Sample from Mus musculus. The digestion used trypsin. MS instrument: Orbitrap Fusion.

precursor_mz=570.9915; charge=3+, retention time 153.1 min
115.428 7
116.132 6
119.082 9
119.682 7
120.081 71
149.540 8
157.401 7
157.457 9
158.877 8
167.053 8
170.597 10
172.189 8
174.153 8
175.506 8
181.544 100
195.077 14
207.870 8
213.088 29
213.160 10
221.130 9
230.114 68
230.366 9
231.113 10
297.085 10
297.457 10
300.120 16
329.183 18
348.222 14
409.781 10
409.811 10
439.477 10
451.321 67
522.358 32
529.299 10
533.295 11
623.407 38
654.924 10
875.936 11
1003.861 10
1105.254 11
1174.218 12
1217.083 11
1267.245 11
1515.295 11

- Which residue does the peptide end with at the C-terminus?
  Lysine, i.e. K.

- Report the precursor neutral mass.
  Applying (m/z − 1.00728) × 3 yields 1709.953 Da.

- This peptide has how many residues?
  The peptide has 13 residues.

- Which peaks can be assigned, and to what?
  120.08 Imm-F, 213.09 b2-NH3, 213.16 int(VL), 230.11 b2, 300.12 int(SPD), 329.18 b3, 451.32 y1, 522.36 y2, 529.30 b5, 623.41 y3

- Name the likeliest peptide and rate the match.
  * TQVLSPDSLFTAK[TMTpro], near certain, 99%